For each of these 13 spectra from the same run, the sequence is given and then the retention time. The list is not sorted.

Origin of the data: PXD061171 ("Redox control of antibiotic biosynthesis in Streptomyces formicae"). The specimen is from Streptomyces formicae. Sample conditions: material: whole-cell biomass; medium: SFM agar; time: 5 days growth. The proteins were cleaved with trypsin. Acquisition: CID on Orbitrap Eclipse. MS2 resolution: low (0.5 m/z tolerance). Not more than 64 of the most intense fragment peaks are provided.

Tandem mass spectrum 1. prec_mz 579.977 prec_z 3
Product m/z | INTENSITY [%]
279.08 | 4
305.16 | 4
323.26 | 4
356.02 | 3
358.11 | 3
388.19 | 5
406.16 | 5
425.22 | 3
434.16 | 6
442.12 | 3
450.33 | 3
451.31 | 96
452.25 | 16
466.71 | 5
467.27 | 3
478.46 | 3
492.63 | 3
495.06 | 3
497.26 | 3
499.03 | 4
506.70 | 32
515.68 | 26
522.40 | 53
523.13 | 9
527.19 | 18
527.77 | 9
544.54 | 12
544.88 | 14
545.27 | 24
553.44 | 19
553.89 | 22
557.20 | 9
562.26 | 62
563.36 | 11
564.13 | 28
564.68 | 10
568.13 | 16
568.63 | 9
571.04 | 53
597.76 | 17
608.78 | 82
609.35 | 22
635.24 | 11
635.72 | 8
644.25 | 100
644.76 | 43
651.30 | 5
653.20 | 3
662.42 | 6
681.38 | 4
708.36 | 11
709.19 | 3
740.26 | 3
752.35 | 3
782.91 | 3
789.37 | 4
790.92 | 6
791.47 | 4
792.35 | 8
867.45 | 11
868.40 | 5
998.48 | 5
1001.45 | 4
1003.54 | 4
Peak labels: {"451.31": "y1", "522.40": "y2", "708.36": "y4", "544.54": "y7(2+)", "406.16": "b1", "651.30": "b4", "752.35": "b5", "867.45": "b6", "515.68": "b7(2+)", "608.78": "b9(2+)", "644.25": "b10(2+)", "506.70": "b7-H2O(2+)", "635.24": "b10-H2O(2+)", "452.25": "y1 13C", "709.19": "y4 13C", "868.40": "b6 13C"}
Proposed peptide: (+304.21)-TSGTTDYDAAK(+304.21), 0.99
Elution time: 46.6 minutes

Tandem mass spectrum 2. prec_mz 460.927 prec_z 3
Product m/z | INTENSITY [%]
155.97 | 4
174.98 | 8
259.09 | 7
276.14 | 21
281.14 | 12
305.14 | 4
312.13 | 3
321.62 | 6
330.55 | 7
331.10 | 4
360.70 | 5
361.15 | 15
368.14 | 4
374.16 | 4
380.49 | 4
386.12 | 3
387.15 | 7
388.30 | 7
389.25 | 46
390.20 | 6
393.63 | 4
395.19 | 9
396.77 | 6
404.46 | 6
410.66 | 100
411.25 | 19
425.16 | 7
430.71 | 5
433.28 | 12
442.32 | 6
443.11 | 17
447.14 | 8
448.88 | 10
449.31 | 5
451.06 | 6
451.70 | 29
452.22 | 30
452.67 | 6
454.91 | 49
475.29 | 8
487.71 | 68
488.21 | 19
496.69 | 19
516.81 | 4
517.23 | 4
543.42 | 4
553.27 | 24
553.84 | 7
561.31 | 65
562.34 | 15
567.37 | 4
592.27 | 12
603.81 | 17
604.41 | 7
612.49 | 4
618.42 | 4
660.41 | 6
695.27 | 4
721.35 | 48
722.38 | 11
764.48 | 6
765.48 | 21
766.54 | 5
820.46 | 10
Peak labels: {"276.14": "y2", "389.25": "y3", "561.31": "y5", "281.14": "y5(2+)", "660.41": "y6", "395.19": "y7(2+)", "592.27": "b3", "721.35": "b4", "361.15": "b4(2+)", "820.46": "b5", "410.66": "b5(2+)", "496.69": "b7(2+)", "553.27": "b8(2+)", "603.81": "b9(2+)", "259.09": "y2-NH3", "442.32": "y4-H2O", "452.22": "b6-H2O(2+)", "487.71": "b7-H2O(2+)", "454.91": "prec-H2O(3+)", "390.20": "y3 13C", "562.34": "y5 13C", "722.38": "b4 13C"}
Proposed peptide: (+304.21)-SAEEVTALTR, 0.99
Elution time: 56.6 minutes

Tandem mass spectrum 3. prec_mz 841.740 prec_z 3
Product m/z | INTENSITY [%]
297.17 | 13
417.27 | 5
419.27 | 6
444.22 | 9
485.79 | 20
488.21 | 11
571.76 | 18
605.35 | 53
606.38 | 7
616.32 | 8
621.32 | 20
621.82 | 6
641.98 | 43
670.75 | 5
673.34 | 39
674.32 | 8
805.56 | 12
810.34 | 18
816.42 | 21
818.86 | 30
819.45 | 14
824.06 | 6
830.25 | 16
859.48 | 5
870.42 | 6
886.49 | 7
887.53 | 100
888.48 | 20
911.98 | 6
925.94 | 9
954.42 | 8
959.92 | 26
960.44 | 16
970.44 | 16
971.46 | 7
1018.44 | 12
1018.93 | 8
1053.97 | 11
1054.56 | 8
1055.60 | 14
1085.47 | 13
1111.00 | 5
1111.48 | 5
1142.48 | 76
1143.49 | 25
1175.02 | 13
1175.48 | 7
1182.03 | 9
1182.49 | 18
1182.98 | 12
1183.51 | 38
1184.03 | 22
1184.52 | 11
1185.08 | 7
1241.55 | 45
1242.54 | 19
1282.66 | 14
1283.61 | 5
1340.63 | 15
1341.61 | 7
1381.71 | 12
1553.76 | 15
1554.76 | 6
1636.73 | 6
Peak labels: {"417.27": "y3", "488.21": "y4", "616.32": "y5", "673.34": "y6", "810.34": "y7", "970.44": "y8", "485.79": "y8(2+)", "1085.47": "y9", "1142.48": "y10", "571.76": "y10(2+)", "1241.55": "y11", "621.32": "y11(2+)", "1340.63": "y12", "670.75": "y12(2+)", "1636.73": "y15", "818.86": "y15(2+)", "959.92": "y18(2+)", "419.27": "b1", "605.35": "b3", "816.42": "b5", "887.53": "b6", "444.22": "b6(2+)", "1055.60": "b8", "1183.51": "b9", "1282.66": "b10", "641.98": "b10(2+)", "1381.71": "b11", "1553.76": "b13", "925.94": "b15(2+)", "954.42": "b16(2+)", "1018.44": "b17(2+)", "1053.97": "b18(2+)", "1111.00": "b19(2+)", "1175.02": "b20(2+)", "870.42": "b6-NH3", "859.48": "a6", "606.38": "b3 13C", "674.32": "y6 13C", "888.48": "b6 13C", "971.46": "y8 13C", "1143.49": "y10 13C", "1242.54": "y11 13C", "1283.61": "b10 13C", "1341.61": "y12 13C", "1554.76": "b13 13C"}
Proposed peptide: (+304.21)-NGEPNAPAQVVGDC(+57.02)HGQANQR, 0.99
Elution time: 40.7 minutes

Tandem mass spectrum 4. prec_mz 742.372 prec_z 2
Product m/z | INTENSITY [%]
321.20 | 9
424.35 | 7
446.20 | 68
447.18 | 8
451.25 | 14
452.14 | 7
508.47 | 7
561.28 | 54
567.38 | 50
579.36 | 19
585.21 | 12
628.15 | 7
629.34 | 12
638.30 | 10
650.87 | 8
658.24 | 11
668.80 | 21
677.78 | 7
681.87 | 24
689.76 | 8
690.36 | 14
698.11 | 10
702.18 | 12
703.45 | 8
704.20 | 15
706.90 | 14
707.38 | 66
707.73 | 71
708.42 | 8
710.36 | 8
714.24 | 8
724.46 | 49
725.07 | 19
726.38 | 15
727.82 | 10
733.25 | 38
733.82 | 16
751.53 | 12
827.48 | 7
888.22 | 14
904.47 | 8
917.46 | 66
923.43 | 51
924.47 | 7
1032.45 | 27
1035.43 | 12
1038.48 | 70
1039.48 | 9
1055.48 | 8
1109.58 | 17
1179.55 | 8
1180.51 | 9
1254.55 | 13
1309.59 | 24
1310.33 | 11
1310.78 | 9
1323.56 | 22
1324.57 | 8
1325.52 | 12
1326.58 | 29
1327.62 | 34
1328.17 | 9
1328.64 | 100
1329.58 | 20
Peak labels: {"446.20": "y4", "561.28": "y5", "733.25": "y7", "917.46": "y9", "1032.45": "y10", "567.38": "b2", "638.30": "b3", "751.53": "b4", "923.43": "b6", "1038.48": "b7", "1109.58": "b8", "1180.51": "b9", "1309.59": "b10", "658.24": "y6-H2O", "424.35": "a1", "447.18": "y4 13C", "924.47": "b6 13C", "1039.48": "b7 13C"}
Proposed peptide: (+304.21)-FDALGDDAAER, 0.99
Elution time: 62.8 minutes

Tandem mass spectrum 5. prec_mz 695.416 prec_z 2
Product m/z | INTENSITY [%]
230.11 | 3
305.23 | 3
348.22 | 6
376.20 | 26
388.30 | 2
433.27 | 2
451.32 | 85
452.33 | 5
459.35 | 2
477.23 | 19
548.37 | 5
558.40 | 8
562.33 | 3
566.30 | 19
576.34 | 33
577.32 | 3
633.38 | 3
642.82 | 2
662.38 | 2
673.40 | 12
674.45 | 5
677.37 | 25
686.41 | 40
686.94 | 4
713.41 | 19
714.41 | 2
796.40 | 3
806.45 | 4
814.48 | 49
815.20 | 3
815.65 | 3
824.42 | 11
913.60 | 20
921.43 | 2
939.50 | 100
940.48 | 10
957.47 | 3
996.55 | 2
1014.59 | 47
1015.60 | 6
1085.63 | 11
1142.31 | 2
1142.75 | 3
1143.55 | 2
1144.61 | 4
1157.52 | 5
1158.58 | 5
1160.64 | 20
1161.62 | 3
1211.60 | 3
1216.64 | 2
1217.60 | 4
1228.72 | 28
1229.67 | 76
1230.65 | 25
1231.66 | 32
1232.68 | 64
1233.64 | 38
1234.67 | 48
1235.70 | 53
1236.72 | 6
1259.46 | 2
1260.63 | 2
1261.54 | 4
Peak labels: {"451.32": "y1", "566.30": "y2", "713.41": "y3", "814.48": "y4", "913.60": "y5", "1014.59": "y6", "376.20": "b1", "477.23": "b2", "576.34": "b3", "677.37": "b4", "824.42": "b5", "939.50": "b6", "433.27": "y1-H2O", "796.40": "y4-H2O", "996.55": "y6-H2O", "459.35": "b2-H2O", "558.40": "b3-H2O", "806.45": "b5-H2O", "921.43": "b6-H2O", "348.22": "a1", "686.41": "prec-H2O(2+)", "452.33": "y1 13C", "577.32": "b3 13C", "714.41": "y3 13C", "940.48": "b6 13C", "1015.60": "y6 13C"}
Proposed peptide: (+304.21)-ATVTFDK(+304.21), 0.99
Elution time: 62.3 minutes

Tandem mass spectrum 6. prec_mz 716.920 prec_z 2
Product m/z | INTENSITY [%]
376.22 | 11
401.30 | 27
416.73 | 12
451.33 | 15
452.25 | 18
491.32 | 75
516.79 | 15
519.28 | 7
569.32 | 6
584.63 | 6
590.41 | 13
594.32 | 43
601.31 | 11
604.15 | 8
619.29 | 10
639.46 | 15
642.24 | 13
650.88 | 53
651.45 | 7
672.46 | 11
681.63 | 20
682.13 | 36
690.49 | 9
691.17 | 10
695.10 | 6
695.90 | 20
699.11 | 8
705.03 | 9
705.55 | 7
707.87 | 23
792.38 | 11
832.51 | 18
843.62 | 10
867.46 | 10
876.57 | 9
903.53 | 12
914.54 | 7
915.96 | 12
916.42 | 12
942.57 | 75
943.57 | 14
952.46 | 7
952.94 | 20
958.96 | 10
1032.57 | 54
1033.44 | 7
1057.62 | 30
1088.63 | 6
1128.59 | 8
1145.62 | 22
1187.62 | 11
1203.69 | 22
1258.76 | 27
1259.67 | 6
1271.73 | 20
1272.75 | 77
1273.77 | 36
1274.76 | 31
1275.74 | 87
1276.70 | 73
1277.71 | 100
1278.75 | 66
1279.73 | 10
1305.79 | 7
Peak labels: {"401.30": "y3", "601.31": "y5", "843.62": "y7", "942.57": "y8", "1057.62": "y9", "376.22": "b1", "491.32": "b2", "590.41": "b3", "832.51": "b5", "903.53": "b6", "1032.57": "b7", "1145.62": "b8", "1258.76": "b9", "1128.59": "b8-NH3", "707.87": "prec-H2O(2+)", "943.57": "y8 13C", "1033.44": "b7 13C", "1259.67": "b9 13C"}
Proposed peptide: (+304.21)-ADVEIAELLR, 0.99
Elution time: 89.9 minutes

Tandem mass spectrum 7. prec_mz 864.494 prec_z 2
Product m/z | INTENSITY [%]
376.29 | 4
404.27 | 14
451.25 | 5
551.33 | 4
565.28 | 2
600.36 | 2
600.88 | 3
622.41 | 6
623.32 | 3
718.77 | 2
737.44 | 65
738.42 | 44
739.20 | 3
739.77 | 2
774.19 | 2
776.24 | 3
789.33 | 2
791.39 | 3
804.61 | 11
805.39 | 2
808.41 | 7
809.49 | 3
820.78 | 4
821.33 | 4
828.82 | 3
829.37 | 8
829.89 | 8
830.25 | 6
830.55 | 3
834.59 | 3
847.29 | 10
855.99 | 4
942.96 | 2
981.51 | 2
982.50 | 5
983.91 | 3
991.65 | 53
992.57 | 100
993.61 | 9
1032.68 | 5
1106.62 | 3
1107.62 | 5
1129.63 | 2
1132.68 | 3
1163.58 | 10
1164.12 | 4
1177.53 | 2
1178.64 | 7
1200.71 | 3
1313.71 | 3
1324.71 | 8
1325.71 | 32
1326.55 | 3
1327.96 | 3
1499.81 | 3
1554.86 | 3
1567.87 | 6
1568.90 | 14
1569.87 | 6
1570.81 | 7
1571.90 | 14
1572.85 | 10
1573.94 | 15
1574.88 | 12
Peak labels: {"600.36": "y5", "991.65": "y8", "1106.62": "y9", "1324.71": "y11", "404.27": "b1", "551.33": "b2", "622.41": "b3", "737.44": "b4", "834.59": "b5", "981.51": "b6", "376.29": "a1", "623.32": "b3 13C"}
Proposed peptide: (+304.21)-VFADPFFALQLR, 0.99
Elution time: 105.6 minutes

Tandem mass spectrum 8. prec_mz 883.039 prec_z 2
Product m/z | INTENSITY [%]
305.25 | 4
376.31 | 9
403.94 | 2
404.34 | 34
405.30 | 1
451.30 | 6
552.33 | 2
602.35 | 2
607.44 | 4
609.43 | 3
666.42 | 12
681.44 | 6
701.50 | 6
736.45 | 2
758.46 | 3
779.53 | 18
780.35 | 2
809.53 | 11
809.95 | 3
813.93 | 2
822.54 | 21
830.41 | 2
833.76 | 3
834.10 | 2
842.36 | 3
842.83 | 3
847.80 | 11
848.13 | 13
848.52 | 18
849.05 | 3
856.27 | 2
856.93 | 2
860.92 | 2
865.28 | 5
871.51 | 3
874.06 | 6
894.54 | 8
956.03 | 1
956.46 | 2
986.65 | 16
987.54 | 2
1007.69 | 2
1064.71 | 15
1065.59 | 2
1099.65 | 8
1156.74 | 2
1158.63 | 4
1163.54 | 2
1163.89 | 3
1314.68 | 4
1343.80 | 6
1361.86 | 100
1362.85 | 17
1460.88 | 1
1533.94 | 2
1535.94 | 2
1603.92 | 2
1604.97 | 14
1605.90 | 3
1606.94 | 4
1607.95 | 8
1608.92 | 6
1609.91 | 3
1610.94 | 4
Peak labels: {"451.30": "y1", "552.33": "y2", "609.43": "y3", "666.42": "y4", "779.53": "y5", "894.54": "y6", "1064.71": "y8", "1361.86": "y11", "681.44": "y11(2+)", "404.34": "b1", "701.50": "b4", "758.46": "b5", "871.51": "b6", "986.65": "b7", "1099.65": "b8", "1156.74": "b9", "1314.68": "b11", "1343.80": "y11-H2O", "376.31": "a1", "874.06": "prec-H2O(2+)", "405.30": "b1 13C", "780.35": "y5 13C", "987.54": "b7 13C", "1065.59": "y8 13C", "1362.85": "y11 13C"}
Proposed peptide: (+304.21)-VPTVGIDIGGTK(+304.21), 0.99
Elution time: 78.5 minutes

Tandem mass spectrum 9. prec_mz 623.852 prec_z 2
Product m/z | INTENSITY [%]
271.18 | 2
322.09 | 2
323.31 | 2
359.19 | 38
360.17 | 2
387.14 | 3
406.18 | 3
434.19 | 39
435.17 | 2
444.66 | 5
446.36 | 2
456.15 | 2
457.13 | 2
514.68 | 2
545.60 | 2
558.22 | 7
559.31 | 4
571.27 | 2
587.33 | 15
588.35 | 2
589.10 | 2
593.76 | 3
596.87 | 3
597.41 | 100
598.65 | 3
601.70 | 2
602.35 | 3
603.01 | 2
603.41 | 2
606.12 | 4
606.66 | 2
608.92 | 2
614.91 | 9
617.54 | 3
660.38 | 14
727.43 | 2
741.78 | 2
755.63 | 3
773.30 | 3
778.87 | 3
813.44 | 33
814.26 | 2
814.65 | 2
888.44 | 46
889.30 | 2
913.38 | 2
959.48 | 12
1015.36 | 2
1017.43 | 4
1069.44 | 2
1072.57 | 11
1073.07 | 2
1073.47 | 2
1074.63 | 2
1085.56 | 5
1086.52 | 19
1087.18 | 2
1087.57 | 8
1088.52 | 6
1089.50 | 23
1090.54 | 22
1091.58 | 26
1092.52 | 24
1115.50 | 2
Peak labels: {"359.19": "y3", "587.33": "y5", "813.44": "y7", "434.19": "b1", "660.38": "b3", "773.30": "b4", "888.44": "b5", "959.48": "b6", "1072.57": "b7", "457.13": "y4-NH3", "406.18": "a1", "614.91": "prec-H2O(2+)", "360.17": "y3 13C", "435.17": "b1 13C", "588.35": "y5 13C", "814.26": "y7 13C", "889.30": "b5 13C"}
Proposed peptide: (+304.21)-EPELDAIR, 0.99
Elution time: 58.8 minutes

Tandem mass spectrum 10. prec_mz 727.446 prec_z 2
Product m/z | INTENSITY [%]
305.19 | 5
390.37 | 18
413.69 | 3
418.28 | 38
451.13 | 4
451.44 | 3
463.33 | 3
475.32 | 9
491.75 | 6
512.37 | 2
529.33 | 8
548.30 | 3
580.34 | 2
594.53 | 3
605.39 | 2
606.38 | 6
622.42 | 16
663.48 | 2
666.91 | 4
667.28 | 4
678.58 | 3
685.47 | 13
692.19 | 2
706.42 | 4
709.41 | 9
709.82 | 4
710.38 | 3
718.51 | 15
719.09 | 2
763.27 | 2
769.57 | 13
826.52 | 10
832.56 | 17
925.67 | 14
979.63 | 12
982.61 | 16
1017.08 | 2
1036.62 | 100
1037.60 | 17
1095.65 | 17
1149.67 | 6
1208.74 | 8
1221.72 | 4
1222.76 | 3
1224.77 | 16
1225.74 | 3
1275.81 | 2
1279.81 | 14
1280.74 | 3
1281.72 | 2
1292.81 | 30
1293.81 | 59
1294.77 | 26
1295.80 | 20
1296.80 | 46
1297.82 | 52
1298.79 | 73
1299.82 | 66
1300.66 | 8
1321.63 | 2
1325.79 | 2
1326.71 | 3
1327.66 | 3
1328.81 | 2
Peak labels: {"529.33": "y5", "685.47": "y7", "832.56": "y8", "979.63": "y9", "1036.62": "y10", "418.28": "b1", "475.32": "b2", "622.42": "b3", "769.57": "b4", "826.52": "b5", "925.67": "b6", "982.61": "b7", "1095.65": "b8", "1208.74": "b9", "1279.81": "b10", "512.37": "y5-NH3", "390.37": "a1", "594.53": "a3", "718.51": "prec-H2O(2+)", "1037.60": "y10 13C", "1280.74": "b10 13C"}
Proposed peptide: (+304.21)-IGFFGVGLIAR, 0.99
Elution time: 101.5 minutes

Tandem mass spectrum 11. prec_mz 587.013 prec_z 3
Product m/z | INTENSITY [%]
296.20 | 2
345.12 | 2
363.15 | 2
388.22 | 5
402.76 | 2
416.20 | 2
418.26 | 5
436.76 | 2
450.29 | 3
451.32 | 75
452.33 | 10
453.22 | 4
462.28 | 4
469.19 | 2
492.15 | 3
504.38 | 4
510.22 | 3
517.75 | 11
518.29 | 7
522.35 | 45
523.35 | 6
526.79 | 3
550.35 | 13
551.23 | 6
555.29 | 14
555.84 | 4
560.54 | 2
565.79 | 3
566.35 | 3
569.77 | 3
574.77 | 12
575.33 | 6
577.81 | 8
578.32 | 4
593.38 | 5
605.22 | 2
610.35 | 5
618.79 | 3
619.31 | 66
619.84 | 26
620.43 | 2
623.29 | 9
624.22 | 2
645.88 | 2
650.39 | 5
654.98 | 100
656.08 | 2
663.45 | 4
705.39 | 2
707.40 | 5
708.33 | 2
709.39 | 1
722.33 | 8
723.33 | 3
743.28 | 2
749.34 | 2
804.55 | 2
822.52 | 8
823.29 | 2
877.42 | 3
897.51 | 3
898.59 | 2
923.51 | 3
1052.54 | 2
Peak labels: {"451.32": "y1", "522.35": "y2", "593.38": "y3", "650.39": "y4", "707.40": "y5", "418.26": "b1", "822.52": "b5", "923.51": "b6", "462.28": "b6(2+)", "1052.54": "b7", "526.79": "b7(2+)", "555.29": "b8(2+)", "619.31": "b10(2+)", "654.98": "b11(2+)", "504.38": "y2-H2O", "517.75": "b7-H2O(2+)", "574.77": "b9-H2O(2+)", "452.33": "y1 13C", "523.35": "y2 13C", "708.33": "y5 13C"}
Proposed peptide: (+304.21)-LFGSLTEGGAAK(+304.21), 0.99
Elution time: 80.2 minutes

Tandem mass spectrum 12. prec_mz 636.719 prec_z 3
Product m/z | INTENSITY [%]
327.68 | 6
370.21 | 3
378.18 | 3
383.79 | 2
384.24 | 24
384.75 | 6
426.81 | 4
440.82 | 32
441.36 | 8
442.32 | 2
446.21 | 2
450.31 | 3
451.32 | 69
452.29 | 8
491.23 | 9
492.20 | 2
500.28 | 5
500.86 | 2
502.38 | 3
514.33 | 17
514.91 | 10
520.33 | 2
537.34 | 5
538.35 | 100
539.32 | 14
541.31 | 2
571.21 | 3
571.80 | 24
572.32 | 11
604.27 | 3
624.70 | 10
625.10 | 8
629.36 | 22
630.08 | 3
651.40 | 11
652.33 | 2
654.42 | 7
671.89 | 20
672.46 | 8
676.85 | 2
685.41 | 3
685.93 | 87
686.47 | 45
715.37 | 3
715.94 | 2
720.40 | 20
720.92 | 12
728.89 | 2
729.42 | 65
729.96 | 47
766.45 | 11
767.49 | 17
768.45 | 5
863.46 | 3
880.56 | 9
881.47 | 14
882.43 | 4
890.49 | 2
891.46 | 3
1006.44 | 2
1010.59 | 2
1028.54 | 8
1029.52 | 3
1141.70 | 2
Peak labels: {"451.32": "y1", "538.35": "y2", "651.40": "y3", "766.45": "y4", "881.47": "y5", "441.36": "y5(2+)", "1028.54": "y6", "514.91": "y6(2+)", "1141.70": "y7", "571.21": "y7(2+)", "541.31": "b2", "654.42": "b3", "327.68": "b3(2+)", "767.49": "b4", "880.56": "b5", "440.82": "b5(2+)", "514.33": "b6(2+)", "572.32": "b7(2+)", "629.36": "b8(2+)", "685.93": "b9(2+)", "729.42": "b10(2+)", "863.46": "y5-H2O", "676.85": "b9-H2O(2+)", "720.40": "b10-H2O(2+)", "452.29": "y1 13C", "539.32": "y2 13C", "652.33": "y3 13C", "768.45": "b4 13C", "882.43": "y5 13C", "1029.52": "y6 13C"}
Proposed peptide: (+304.21)-HVLIIFDDLSK(+304.21), 0.99
Elution time: 91.1 minutes

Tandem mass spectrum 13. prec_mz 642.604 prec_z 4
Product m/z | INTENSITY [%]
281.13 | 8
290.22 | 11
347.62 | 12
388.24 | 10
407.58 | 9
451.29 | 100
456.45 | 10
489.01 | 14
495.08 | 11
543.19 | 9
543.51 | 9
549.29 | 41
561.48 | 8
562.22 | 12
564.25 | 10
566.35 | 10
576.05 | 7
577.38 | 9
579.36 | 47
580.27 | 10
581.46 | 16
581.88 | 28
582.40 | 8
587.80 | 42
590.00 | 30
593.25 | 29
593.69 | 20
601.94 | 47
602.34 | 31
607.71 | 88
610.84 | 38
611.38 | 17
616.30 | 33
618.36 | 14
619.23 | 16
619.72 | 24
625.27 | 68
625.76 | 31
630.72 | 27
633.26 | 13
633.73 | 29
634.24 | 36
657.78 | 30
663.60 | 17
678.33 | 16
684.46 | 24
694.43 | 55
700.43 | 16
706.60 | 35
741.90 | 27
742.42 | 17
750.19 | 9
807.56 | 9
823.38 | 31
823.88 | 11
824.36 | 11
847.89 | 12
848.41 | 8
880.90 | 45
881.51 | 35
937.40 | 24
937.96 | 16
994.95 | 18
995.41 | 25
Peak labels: {"451.29": "y1", "579.36": "y2", "290.22": "y2(2+)", "694.43": "y3", "807.56": "y4", "543.51": "y6(2+)", "577.38": "b3", "634.24": "b4", "610.84": "b7(2+)", "684.46": "b8(2+)", "741.90": "b9(2+)", "823.38": "b10(2+)", "880.90": "b11(2+)", "937.40": "b12(2+)", "994.95": "b13(2+)", "561.48": "y2-H2O", "616.30": "b4-H2O", "549.29": "a3", "580.27": "y2 13C"}
Proposed peptide: (+304.21)-ANSGPGK(+304.21)FDYDLDQK(+304.21), 0.99
Elution time: 66.0 minutes